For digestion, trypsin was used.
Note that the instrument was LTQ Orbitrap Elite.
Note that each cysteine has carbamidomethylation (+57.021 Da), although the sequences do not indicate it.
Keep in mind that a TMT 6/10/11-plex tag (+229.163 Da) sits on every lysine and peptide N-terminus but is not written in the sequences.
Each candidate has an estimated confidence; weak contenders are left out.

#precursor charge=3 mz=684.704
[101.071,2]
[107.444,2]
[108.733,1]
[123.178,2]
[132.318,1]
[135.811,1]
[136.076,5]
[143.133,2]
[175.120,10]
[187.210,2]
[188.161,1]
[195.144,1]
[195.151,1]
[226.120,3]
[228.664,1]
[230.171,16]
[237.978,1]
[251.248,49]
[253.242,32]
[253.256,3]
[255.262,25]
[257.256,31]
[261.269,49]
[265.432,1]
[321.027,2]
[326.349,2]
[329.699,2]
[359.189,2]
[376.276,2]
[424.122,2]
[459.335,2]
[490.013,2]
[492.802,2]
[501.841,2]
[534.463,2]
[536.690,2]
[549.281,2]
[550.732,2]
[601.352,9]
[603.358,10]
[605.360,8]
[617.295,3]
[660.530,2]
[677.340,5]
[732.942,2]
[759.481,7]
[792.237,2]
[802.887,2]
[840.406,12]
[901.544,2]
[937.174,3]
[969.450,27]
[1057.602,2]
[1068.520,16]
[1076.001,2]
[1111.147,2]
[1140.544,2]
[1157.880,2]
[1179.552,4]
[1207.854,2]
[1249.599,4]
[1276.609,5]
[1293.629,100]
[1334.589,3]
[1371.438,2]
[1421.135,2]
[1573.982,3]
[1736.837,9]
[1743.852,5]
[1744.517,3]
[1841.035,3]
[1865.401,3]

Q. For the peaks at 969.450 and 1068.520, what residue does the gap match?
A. Peak-to-peak difference 99.070; matches valine (V), residue mass 99.068.

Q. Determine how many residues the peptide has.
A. Residue count: 13.

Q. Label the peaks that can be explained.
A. {"y1": 175.120, "y4": 549.281, "y5": 677.340, "y6": 840.406, "y7": 969.450, "y8": 1068.520, "y10": 1293.629, "b3": 759.481, "b5^2": 492.802, "y9-NH3": 1179.552, "y10-NH3": 1276.609, "int. PQVEY": 617.295, "imm Q": 101.071, "imm Y": 136.076, "tag ion": 230.171}

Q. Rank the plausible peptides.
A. KGDPQVEYQCTIR, 0.99

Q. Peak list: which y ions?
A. y1, y4, y5, y6, y7, y8 and y10.

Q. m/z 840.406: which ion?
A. Peak m/z 840.406 -> y6: the last 6 residues (YQCTIR), charge 1+.